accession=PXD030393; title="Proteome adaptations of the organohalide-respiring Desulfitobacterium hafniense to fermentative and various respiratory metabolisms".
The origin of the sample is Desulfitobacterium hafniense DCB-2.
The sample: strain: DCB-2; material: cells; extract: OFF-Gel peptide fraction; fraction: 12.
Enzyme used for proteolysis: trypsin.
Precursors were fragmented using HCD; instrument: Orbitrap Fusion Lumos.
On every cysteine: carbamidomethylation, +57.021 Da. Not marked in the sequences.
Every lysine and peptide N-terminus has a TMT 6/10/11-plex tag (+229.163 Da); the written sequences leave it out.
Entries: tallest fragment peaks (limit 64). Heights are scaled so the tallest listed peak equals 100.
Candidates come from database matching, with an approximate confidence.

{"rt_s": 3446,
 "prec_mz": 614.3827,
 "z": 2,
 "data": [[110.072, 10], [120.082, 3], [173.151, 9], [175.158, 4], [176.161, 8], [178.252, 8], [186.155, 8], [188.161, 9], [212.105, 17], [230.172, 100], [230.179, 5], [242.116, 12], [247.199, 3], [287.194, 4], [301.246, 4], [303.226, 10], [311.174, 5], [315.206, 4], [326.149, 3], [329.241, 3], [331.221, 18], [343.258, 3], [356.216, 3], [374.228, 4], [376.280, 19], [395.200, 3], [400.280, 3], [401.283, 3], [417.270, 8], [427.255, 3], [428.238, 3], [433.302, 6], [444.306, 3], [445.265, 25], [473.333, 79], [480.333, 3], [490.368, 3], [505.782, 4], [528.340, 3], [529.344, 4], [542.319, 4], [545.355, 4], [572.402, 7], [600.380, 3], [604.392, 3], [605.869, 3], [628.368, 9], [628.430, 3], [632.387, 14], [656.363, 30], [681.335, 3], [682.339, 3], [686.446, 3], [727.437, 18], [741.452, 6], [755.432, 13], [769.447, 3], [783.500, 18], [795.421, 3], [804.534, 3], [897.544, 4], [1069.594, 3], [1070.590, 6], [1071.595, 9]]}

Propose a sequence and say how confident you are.
TNPNVPK 99%

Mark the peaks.
230.172 → tag ion
473.333 → y2
656.363 → b4
445.265 → b2
376.280 → y1
783.500 → y5
727.437 → a5
331.221 → b1
212.105 → internal NP
755.432 → b5
303.226 → a1
628.368 → a4
417.270 → a2
572.402 → y3
311.174 → internal PNV
542.319 → b3
897.544 → y6
686.446 → y4
605.869 → prec-NH3++
427.255 → b2-H2O
326.149 → internal NPN
428.238 → b2-NH3

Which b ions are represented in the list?
b1, b2, b3, b4 and b5.

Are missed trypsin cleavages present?
None present.